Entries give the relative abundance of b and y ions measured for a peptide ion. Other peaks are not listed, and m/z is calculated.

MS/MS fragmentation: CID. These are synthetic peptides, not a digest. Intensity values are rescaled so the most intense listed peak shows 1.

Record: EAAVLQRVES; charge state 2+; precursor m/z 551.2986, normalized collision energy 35
m/z 972.547 (I=0.020) (y9)
m/z 901.510 (I=0.050) (y8)
m/z 830.473 (I=0.260) (y7)
m/z 768.436 (I=0.010) (b7)
m/z 731.405 (I=1.000) (y6)
m/z 498.777 (I=0.020) (b9 2+)
m/z 486.777 (I=0.680) (y9 2+)
m/z 484.277 (I=0.020) (b5)
m/z 451.259 (I=0.210) (y8 2+)
m/z 434.256 (I=0.040) (b8 2+)
m/z 415.740 (I=0.210) (y7 2+)
m/z 384.722 (I=0.010) (b7 2+)
m/z 371.193 (I=0.480) (b4)
m/z 366.206 (I=0.090) (y6 2+)
m/z 272.124 (I=0.680) (b3)
m/z 235.092 (I=0.010) (y2)
m/z 201.087 (I=0.150) (b2)

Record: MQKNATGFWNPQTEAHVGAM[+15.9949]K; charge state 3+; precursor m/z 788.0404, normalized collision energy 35
m/z 1633.743 (I=0.023) (b14)
m/z 1484.695 (I=0.023) (y13)
m/z 1403.652 (I=0.047) (b12)
m/z 1298.616 (I=0.070) (y12)
m/z 1275.594 (I=0.023) (b11)
m/z 1184.573 (I=0.535) (y11)
m/z 1178.541 (I=0.395) (b10)
m/z 1116.037 (I=0.093) (y20 2+)
m/z 1108.504 (I=0.163) (b20 2+)
m/z 1087.520 (I=0.116) (y10)
m/z 1064.498 (I=0.186) (b9)
m/z 1052.007 (I=1.000) (y19 2+)
m/z 999.468 (I=0.116) (b18 2+)
m/z 987.960 (I=0.651) (y18 2+)
m/z 970.957 (I=0.209) (b17 2+)
m/z 959.461 (I=0.442) (y9)
m/z 930.939 (I=0.604) (y17 2+)
m/z 921.423 (I=0.256) (b16 2+)
m/z 895.420 (I=0.721) (y16 2+)
m/z 878.419 (I=0.233) (b8)
m/z 858.414 (I=0.163) (y8)
m/z 852.894 (I=0.093) (b15 2+)
m/z 844.896 (I=0.628) (y15 2+)
m/z 817.375 (I=0.047) (b14 2+)
m/z 816.385 (I=0.116) (y14 2+)
m/z 752.854 (I=0.721) (b13 2+)
m/z 742.851 (I=0.465) (y13 2+)
m/z 731.350 (I=0.442) (b7)
m/z 729.371 (I=0.302) (y7)
m/z 702.330 (I=0.977) (b12 2+)
m/z 674.329 (I=0.512) (b6)
m/z 658.334 (I=0.233) (y6)
m/z 649.812 (I=0.419) (y12 2+)
m/z 638.301 (I=0.093) (b11 2+)
m/z 592.790 (I=0.907) (y11 2+)
m/z 589.774 (I=0.209) (b10 2+)
m/z 573.281 (I=0.279) (b5)
m/z 544.264 (I=0.070) (y10 2+)
m/z 532.753 (I=0.186) (b9 2+)
m/z 521.275 (I=0.186) (y5)
m/z 502.244 (I=0.140) (b4)
m/z 480.234 (I=0.070) (y9 2+)
m/z 439.713 (I=0.047) (b8 2+)
m/z 429.711 (I=0.047) (y8 2+)
m/z 422.207 (I=0.140) (y4)
m/z 388.201 (I=0.070) (b3)
m/z 366.179 (I=0.023) (b7 2+)
m/z 365.185 (I=0.070) (y3)
m/z 337.668 (I=0.047) (b6 2+)
m/z 329.671 (I=0.093) (y6 2+)
m/z 294.148 (I=0.047) (y2)
m/z 260.106 (I=0.093) (b2)

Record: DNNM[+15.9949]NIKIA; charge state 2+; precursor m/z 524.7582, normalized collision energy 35
m/z 959.461 (I=0.030) (b8)
m/z 846.377 (I=0.950) (b7)
m/z 819.439 (I=0.100) (y7)
m/z 718.282 (I=0.840) (b6)
m/z 705.396 (I=0.050) (y6)
m/z 605.198 (I=0.040) (b5)
m/z 558.361 (I=0.050) (y5)
m/z 491.155 (I=0.050) (b4)
m/z 480.234 (I=1.000) (b8 2+)
m/z 467.245 (I=0.100) (y8 2+)
m/z 444.318 (I=0.060) (y4)
m/z 423.692 (I=0.420) (b7 2+)
m/z 410.223 (I=0.090) (y7 2+)
m/z 344.120 (I=0.010) (b3)
m/z 331.234 (I=0.600) (y3)
m/z 230.077 (I=0.040) (b2)
m/z 203.139 (I=0.260) (y2)

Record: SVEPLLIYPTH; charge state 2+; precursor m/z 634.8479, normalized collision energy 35
m/z 1113.619 (I=0.030) (b10)
m/z 1082.588 (I=0.160) (y9)
m/z 953.545 (I=0.900) (y8)
m/z 915.519 (I=0.150) (b8)
m/z 856.493 (I=0.050) (y7)
m/z 752.455 (I=0.710) (b7)
m/z 743.409 (I=0.210) (y6)
m/z 639.371 (I=0.010) (b6)
m/z 591.332 (I=0.050) (y10 2+)
m/z 541.798 (I=0.680) (y9 2+)
m/z 526.287 (I=0.080) (b5)
m/z 517.241 (I=1.000) (y4)
m/z 477.276 (I=0.400) (y8 2+)
m/z 428.750 (I=0.020) (y7 2+)
m/z 413.203 (I=0.030) (b4)
m/z 354.177 (I=0.390) (y3)
m/z 316.150 (I=0.160) (b3)
m/z 315.666 (I=0.010) (y5 2+)
m/z 257.124 (I=0.020) (y2)
m/z 187.108 (I=0.050) (b2)

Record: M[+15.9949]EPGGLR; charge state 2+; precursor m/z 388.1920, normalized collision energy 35
m/z 628.341 (I=0.010) (y6)
m/z 499.299 (I=1.000) (y5)
m/z 402.246 (I=0.030) (y4)
m/z 277.085 (I=0.310) (b2)
m/z 250.153 (I=0.130) (y5 2+)

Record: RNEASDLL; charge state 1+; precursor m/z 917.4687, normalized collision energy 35
m/z 786.374 (I=0.080) (b7)
m/z 673.290 (I=1.000) (b6)
m/z 558.263 (I=0.020) (b5)
m/z 400.194 (I=0.040) (b3)